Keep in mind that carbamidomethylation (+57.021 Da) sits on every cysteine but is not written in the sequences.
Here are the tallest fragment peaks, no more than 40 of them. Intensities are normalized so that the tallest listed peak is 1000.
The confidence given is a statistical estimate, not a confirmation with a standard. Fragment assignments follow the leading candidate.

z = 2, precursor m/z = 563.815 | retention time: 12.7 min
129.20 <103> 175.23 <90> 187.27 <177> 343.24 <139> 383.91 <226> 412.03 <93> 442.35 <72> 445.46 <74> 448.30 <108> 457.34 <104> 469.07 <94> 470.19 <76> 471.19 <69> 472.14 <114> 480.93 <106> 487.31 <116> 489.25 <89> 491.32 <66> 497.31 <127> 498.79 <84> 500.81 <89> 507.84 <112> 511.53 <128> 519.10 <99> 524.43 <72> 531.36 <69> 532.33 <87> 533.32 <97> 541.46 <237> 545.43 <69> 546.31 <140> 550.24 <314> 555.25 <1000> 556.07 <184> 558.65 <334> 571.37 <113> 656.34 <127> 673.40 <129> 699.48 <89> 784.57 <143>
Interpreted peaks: 175.23 [y1] | 343.24 [y3] | 442.35 [y4] | 571.37 [y5] | 699.48 [y6] | 784.57 [b7] | 555.25 [prec-H2O^2+]
Candidates, best first:
1) QEAVKEVAPR (99%)
Mods: none; Chemical formula: C48H83N15O16; Explained intensity: 29%; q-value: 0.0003; Measured neutral mass: 1125.615 Da; Residues whose order the peaks leave open: Q1-V4, A8-P9

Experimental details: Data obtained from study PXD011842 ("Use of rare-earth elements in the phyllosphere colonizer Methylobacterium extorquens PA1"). The sample analysed here came from Methylorubrum extorquens PA1. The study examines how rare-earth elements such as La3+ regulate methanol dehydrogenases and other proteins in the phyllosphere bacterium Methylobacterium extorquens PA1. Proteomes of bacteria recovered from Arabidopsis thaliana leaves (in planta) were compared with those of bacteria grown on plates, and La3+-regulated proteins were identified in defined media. Sample conditions: strain: PA1; material: bacterial cells. The protease here was trypsin. Run on Orbitrap Fusion, fragmented with HCD. MS2 resolution: low (0.5 m/z tolerance).